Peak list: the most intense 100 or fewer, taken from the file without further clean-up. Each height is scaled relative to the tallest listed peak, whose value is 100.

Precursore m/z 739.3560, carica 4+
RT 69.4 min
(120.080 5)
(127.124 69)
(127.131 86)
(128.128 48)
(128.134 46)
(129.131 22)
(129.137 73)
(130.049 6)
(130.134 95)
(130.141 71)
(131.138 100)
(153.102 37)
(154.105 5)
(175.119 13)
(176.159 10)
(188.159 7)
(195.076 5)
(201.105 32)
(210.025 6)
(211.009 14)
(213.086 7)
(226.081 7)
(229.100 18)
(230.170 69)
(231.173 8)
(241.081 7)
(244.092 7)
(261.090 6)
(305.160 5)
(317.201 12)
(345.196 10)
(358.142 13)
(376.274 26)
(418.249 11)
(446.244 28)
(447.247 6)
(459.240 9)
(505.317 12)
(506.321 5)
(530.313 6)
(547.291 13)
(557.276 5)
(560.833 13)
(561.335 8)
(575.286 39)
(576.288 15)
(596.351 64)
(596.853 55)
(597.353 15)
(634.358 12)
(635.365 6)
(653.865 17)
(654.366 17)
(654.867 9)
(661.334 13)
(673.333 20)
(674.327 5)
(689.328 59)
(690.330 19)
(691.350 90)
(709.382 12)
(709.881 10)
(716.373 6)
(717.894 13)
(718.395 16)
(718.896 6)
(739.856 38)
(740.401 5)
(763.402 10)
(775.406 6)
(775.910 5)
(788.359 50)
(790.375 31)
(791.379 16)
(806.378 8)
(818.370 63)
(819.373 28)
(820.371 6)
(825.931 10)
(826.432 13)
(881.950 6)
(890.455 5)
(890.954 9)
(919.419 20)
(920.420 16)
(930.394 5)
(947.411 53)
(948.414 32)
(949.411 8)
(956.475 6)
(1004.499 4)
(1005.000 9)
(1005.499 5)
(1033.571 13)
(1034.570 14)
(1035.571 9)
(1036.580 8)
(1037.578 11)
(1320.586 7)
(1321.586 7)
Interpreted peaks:
376.27	y1 +K[+229.1629]
505.32	y2 +E
634.36	y3 +E
763.40	y4 +E
560.83	y5^2 +K[+229.1629]
596.35	y6^2 +A
653.87	y7^2 +N[+0.9840]
717.89	y8^2 +Q
775.41	y9^2 +D
825.93	y10^2 +T
890.46	y11^2 +E
1004.50	y13^2 +PM
317.20	b1 +[+229.1629]-S
446.24	b2 +E
575.29	b3 +E
689.33	b4 +N
818.37	b5 +E
947.41	b6 +E
709.38	y8-17^2
557.28	b3-18
930.39	b6-17
418.25	a2
547.29	a3
661.33	a4
790.38	a5
919.42	a6
201.11	internal PM-28
226.08	internal EN-18
229.10	internal PM
244.09	internal EN
261.09	internal ME
358.14	internal EPM
230.17	tag ion
127.12	reporter ion
127.13	reporter ion
128.13	reporter ion
128.13	reporter ion
129.13	reporter ion
129.14	reporter ion
130.13	reporter ion
130.14	reporter ion
131.14	reporter ion
231.17	tag ion iso1
447.25	b2 iso1
506.32	y2 iso1
561.34	y5^2 iso1
576.29	b3 iso1
596.85	y6^2 iso1
597.35	y6^2 iso2
635.37	y3 iso1
654.37	y7^2 iso1
654.87	y7^2 iso2
690.33	b4 iso1
709.88	y8-17^2 iso1
718.40	y8^2 iso1
718.90	y8^2 iso2
775.91	y9^2 iso1
791.38	a5 iso1
819.37	b5 iso1
820.37	b5 iso2
826.43	y10^2 iso1
890.95	y11^2 iso1
920.42	a6 iso1
948.41	b6 iso1
949.41	b6 iso2
1005.00	y13^2 iso1
1005.50	y13^2 iso2
Plausible peptides:
* [+229.1629]-SEENEEPMETDQN[+0.9840]AK[+229.1629]EEEK[+229.1629]	secure, 99%
PTMs: a TMT 6/10/11-plex tag on the N-terminus, deamidation on N13, a TMT 6/10/11-plex tag on K15 and a TMT 6/10/11-plex tag on K19 | Elemental formula: C113[13C]12H199N26[15N]3O50S | Mass error: -0.2 ppm | Intensity explained: 78% | Protein's organism: Homo sapiens

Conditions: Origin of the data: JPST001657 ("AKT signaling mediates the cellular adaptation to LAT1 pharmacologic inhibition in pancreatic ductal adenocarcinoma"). Species: Homo sapiens. Cell lysates digested, labelled with tandem mass tags, phosphopeptides enriched by immobilized metal affinity chromatography (stepwise elution fractions); LC-MS/MS on a Q Exactive with MS2-based TMT quantitation. Sample details: strain: MIA PaCa-2; material: cells. Enzymatic digestion was performed using trypsin. Acquisition instrument: Q Exactive.